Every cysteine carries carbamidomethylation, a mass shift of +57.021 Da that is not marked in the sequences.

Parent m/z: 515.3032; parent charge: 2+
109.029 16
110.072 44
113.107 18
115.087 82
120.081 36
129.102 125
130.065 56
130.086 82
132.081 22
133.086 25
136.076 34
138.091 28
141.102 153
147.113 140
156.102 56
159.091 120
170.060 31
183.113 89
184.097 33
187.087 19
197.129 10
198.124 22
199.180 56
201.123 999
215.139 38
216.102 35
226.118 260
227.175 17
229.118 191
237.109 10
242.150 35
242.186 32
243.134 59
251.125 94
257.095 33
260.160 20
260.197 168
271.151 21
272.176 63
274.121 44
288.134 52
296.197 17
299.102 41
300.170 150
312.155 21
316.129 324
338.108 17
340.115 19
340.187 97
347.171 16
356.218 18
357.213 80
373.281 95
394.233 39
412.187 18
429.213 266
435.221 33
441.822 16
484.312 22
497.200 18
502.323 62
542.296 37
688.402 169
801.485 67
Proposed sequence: DLIWEILK
Estimated probability: 99%
Theoretical neutral mass: 1028.5906 Da | Backbone bonds with an ion: 6 of 7 | Peptide ends: one end was not made by the enzyme | Order taken from the database: D1-L2
Explained peaks: y1 at 147.113, y2 at 260.197, y3 at 373.281, y4 at 502.323, y5 at 688.402, y6 at 801.485, b2 at 229.118, y1-H2O at 129.102, y1-NH3 at 130.086, y2-H2O at 242.186, y4-H2O at 484.312, a2 at 201.123, int. LI-CO at 199.180, int. EI-CO at 215.139, int. LI at 227.175, int. EI at 243.134, int. IW-CO at 272.176, int. WE-CO at 288.134, int. IW at 300.170, int. WE at 316.129, int. EIL at 356.218, int. IWE at 429.213, int. LIWE at 542.296, immonium W at 159.091

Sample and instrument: organism=Rattus norvegicus. Experimental condition: method: nanoLC-MS/MS, data-dependent acquisition, label-free. Digestion protease: trypsin.